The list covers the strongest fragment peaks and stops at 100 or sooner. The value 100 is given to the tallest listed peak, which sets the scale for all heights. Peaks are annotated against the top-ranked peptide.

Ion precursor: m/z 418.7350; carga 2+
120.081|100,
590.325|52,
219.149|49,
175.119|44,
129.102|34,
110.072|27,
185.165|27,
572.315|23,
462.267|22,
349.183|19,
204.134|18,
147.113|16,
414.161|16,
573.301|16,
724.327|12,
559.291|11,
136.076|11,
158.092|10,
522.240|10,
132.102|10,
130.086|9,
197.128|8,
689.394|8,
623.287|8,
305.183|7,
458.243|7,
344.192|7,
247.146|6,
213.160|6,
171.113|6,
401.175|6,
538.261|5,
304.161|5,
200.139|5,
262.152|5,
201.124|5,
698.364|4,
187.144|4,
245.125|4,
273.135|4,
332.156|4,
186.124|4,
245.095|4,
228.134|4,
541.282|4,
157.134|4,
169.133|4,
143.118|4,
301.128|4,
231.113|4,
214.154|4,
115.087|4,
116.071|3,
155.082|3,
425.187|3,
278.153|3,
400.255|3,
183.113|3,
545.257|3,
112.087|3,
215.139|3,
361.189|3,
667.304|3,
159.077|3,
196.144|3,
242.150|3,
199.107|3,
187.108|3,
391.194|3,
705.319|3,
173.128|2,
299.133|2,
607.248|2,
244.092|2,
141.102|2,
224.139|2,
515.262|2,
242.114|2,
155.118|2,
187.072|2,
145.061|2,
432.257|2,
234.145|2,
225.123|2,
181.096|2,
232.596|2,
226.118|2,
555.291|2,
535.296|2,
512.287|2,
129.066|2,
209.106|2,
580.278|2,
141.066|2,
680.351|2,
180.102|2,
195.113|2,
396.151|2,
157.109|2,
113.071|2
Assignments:
* 175.119 = y1
* 262.152 = y2
* 349.183 = y3
* 462.267 = y4
* 590.325 = y5
* 689.394 = y6
* 247.146 = b2
* 157.109 = y1-H2O
* 158.092 = y1-NH3
* 245.125 = y2-NH3
* 332.156 = y3-NH3
* 572.315 = y5-H2O
* 573.301 = y5-NH3
* 219.149 = a2
* 173.128 = LS-CO internal
* 183.113 = LS-H2O internal
* 200.139 = VQ-CO internal
* 201.124 = LS internal
* 214.154 = QL-CO internal
* 228.134 = VQ internal
* 242.150 = QL internal
* 112.087 = R-NH3 immonium
* 120.081 = F immonium
ID: FVQLSSR
Confidence in the match: confident
Modified residues: none | Formula: C37H61N11O11 | Theoretical neutral mass: 835.4552 Da | Share of listed intensity explained: 49% | Bond coverage: 6 of 6 | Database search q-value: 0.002 | From protein: Probable ATP-dependent RNA helicase spindle-E (LOC118275626, A0A9R0DEC3) | Protein positions: 1042-1048 | Protein's organism: Spodoptera frugiperda

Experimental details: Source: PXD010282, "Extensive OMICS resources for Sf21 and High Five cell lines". Organisms in this study: Spodoptera frugiperda and Trichoplusia ni. Sample conditions: strain: Sf21; material: cells; extract: tryptic peptides, high pH reversed-phase prefractionated; method: MaxQuant Andromeda peak list, HCD FTMS. The protein sample was treated with trypsin for digestion. Charge deconvolution was applied to those fragments whose charge was readable.